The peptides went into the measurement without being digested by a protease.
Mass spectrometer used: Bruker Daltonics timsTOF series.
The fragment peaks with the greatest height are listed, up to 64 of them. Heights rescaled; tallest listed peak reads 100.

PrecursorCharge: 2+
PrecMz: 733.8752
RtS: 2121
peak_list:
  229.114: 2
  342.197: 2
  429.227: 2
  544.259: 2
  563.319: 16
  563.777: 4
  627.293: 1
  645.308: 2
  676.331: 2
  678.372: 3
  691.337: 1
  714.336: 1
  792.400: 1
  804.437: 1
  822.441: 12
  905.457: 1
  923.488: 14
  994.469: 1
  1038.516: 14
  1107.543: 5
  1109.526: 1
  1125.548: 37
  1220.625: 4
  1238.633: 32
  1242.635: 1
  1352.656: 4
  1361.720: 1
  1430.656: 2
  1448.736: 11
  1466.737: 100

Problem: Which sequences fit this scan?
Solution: DIISDTSGDFRKL
Estimated confidence: very strong, 99%

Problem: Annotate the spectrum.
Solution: b2 229.114 | b3 342.197 | b4 429.227 | b5 544.259 | b6-H2O 627.293 | b6 645.308 | b7-H2O 714.336 | y7-H2O 804.437 | y7 822.441 | y8 923.488 | y9 1038.516 | y10-H2O 1107.543 | y10 1125.548 | y11-H2O 1220.625 | y11 1238.633 | parent 1466.737

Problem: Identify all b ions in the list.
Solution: b2, b3, b4, b5 and b6.

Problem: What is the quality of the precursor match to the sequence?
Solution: The error is -3.7 ppm relative to the theoretical m/z of 733.8779.

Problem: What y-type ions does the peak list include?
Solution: y7, y8, y9, y10 and y11.